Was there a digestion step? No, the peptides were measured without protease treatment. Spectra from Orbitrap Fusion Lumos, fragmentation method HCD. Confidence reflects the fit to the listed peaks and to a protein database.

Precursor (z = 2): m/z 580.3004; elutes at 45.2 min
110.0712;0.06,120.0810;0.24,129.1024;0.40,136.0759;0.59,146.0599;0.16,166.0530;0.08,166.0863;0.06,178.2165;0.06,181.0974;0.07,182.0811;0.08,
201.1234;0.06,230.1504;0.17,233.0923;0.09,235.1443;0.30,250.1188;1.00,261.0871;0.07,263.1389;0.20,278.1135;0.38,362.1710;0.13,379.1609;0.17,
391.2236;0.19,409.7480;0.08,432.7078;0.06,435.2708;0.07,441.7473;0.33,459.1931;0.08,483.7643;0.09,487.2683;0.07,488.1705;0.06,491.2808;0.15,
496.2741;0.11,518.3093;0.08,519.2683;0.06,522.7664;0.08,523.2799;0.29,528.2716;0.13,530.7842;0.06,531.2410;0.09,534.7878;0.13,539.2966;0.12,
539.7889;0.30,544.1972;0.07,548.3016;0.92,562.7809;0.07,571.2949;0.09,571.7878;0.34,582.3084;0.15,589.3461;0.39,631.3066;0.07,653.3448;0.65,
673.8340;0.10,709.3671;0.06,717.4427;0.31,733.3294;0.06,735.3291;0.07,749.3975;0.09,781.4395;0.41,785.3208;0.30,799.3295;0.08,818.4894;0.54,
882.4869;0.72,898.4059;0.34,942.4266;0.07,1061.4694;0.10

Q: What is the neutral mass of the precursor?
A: 1158.586 Da, where the mass equals 2 times (m/z − 1.00728).

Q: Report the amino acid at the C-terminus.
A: Phenylalanine, symbol F.

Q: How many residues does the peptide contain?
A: Peptide length = 9 residues.

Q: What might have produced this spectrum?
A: NYTKAM(+15.99)RLF
Confidence in the match: 99%
Other possibilities: n/a

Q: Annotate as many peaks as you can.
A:
120.0810 Imm-F
136.0759 Imm-Y
166.0863 y1
230.1504 internal-TK
250.1188 a2
261.0871 b2-NH3
278.1135 b2
379.1609 b3
391.2236 y6++
409.7480 y7-CH4SO++
432.7078 b7-NH3++
435.2708 y3
441.7473 y7++
491.2808 y8-CH4SO++
518.3093 y4-CH4SO
523.2799 y8++
548.3016 precursor-CH4SO++
571.2949 precursor-H2O++
571.7878 precursor-NH3++
582.3084 y4
589.3461 y5-CH4SO
653.3448 y5
717.4427 y6-CH4SO
781.4395 y6
818.4894 y7-CH4SO
882.4869 y7